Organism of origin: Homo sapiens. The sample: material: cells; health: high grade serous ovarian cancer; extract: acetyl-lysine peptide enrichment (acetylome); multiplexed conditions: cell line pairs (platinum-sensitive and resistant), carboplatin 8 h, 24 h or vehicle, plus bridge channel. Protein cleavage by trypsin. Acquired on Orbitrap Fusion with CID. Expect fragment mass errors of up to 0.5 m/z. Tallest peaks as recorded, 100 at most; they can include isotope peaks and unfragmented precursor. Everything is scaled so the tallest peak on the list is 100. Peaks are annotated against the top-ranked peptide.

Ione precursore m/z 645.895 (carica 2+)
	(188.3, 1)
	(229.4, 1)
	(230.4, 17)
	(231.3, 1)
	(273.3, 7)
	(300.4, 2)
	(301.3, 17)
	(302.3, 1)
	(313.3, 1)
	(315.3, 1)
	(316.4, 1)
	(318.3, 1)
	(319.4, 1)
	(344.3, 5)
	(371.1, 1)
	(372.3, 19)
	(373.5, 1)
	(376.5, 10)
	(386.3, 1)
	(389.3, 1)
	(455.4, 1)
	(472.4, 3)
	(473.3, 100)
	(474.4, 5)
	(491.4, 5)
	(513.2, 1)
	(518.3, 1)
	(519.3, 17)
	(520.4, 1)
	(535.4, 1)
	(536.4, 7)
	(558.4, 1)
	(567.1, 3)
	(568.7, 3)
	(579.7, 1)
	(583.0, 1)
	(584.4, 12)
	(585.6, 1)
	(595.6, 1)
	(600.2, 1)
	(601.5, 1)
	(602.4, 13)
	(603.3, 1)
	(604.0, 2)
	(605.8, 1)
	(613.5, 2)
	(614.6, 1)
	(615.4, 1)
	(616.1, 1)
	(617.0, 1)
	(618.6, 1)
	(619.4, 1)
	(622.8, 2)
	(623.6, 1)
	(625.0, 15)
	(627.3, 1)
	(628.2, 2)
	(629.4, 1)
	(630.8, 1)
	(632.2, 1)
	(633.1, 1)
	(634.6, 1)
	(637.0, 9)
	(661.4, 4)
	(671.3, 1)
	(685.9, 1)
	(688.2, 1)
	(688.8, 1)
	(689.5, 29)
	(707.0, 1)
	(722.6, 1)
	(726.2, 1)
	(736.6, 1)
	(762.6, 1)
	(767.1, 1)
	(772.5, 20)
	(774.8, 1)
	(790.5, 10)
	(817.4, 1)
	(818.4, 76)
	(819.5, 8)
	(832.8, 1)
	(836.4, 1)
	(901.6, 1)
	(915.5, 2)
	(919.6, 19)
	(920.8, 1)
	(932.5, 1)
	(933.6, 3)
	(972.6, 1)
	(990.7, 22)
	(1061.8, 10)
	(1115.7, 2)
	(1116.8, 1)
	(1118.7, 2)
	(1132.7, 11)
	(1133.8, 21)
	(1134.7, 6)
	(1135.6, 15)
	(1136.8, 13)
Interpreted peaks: 376.5 y1 +K[+229.1629], 473.3 y2 +P, 602.4 y3 +E, 772.5 y4 +K[+42.0106], 919.6 y5 +F, 990.7 y6 +A, 301.3 b1 +[+229.1629]-A, 372.3 b2 +A, 519.3 b3 +F, 689.5 b4 +K[+42.0106], 818.4 b5 +E, 584.4 y3-18, 273.3 a1, 344.3 a2, 491.4 a3, 661.4 a4, 790.5 a5, 637.0 parent-18(2+), 373.5 b2+i, 474.4 y2+i, 520.4 b3+i, 603.3 y3+i, 819.5 b5+i, 920.8 y5+i
Peptide: [+229.1629]-AAFK[+42.0106]EPK[+229.1629]
Confidence: 99%
Modifications: a TMT 6/10/11-plex tag on the N-terminus, acetylation on K4 and a TMT 6/10/11-plex tag on K7
Explained intensity: 69%
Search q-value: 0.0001
Source protein: Protein ENL (MLLT1, Q03111)
Position in protein: 249-255
Species: Homo sapiens
Neutral mass: 1289.775 Da